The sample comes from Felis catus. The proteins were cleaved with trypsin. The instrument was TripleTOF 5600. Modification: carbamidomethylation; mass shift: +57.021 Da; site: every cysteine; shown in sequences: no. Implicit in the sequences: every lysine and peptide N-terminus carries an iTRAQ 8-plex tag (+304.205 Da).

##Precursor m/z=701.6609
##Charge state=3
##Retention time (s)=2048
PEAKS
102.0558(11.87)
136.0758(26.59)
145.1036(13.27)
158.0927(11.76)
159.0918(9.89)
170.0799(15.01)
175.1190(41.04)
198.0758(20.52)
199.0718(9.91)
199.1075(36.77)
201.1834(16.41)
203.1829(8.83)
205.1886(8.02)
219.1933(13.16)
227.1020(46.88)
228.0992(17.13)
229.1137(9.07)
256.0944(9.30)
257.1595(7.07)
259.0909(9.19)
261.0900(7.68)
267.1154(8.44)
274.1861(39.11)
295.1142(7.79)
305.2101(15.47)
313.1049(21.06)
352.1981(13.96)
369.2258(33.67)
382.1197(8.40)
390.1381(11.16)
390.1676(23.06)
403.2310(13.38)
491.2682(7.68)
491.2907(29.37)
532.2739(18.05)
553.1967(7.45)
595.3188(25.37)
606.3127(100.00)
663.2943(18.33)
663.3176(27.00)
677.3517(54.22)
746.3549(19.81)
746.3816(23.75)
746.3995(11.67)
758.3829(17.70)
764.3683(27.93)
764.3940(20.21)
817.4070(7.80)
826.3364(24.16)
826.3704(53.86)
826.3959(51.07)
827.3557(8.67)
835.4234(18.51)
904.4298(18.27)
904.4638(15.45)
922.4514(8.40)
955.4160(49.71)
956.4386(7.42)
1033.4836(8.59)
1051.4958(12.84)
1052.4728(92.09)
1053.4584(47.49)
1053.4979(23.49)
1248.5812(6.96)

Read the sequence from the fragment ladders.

Converting the precursor at m/z 701.6609 (3+) to neutral mass gives 2101.961 Da.

From the C-terminus, the y series, with water plus one proton (19.018) as its origin:
y1 175.1190: +156.1012 = R
y2 274.1861: +99.0671 = V
y3 403.2310: +129.0449 = E
y4 532.2739: +129.0429 = E
y5 663.3176: +131.0437 = M
y6 826.3704: +163.0528 = Y
y7 955.4160: +129.0456 = E
y8 1052.4728: +97.0568 = P
Difference between MH+ and the last y ion: 1050.50 = an unassigned stretch

b ladder (N-terminus first), start = proton (1.007):
b1 491.2907: +490.2834 = W with the terminal +304.21
b2 606.3127: +115.0220 = D
b3 677.3517: +71.0390 = A
b4 764.3940: +87.0423 = S
b5 835.4234: +71.0294 = A
b6 922.4514: +87.0280 = S
b7 1051.4958: +129.0444 = E

The peptide assignment is WDASASEPEYMEEVR, for which the calculated mass is 2101.957 Da.

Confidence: 0.99
Ion assignments: [(175.12, "y1+"), (274.19, "y2+"), (403.23, "y3+"), (532.27, "y4+"), (663.32, "y5+"), (826.37, "y6+"), (955.42, "y7+"), (1052.47, "y8+"), (491.29, "b1+"), (606.31, "b2+"), (677.35, "b3+"), (764.39, "b4+"), (835.42, "b5+"), (922.45, "b6+"), (1051.50, "b7+"), (158.09, "y1-NH3+"), (257.16, "y2-NH3+"), (746.38, "b4-H2O+"), (817.41, "b5-H2O+"), (904.43, "b6-H2O+"), (1033.48, "b7-H2O+"), (199.11, "internal EP-CO"), (227.10, "internal EP"), (259.09, "internal EE"), (261.09, "internal ME"), (390.17, "internal PEY"), (553.20, "internal EYME"), (102.06, "imm E"), (136.08, "imm Y"), (159.09, "imm W"), (305.21, "tag ion")]